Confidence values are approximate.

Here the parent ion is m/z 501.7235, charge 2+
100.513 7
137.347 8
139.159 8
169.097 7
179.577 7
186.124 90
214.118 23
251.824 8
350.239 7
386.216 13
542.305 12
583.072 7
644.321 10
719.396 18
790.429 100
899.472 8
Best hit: DCNQGVPNR
Estimated probability: 90%
Other possibilities: n/a
Mods: none
Elemental formula: C38H63N15O15S
Precursor mass error: -2.4 ppm
Taxon: Eubacterium maltosivorans
Stretches of unproven order: D1-Q4, G5-V6, P7-R9
Annotation: 386.216: y3 +PNR, 542.305: y5 +GV

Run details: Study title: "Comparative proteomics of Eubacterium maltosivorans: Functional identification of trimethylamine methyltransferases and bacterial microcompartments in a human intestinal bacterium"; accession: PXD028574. The biological source of the sample is Eubacterium maltosivorans. Sample conditions: material: cells; medium: basal medium with 2.5 g/L peptone and 2.5 g/L yeast extract; treatment: carnitine; dose: 20 mM; time: late exponential phase. Protease used: trypsin. Measured on Orbitrap Exploris 480 (HCD).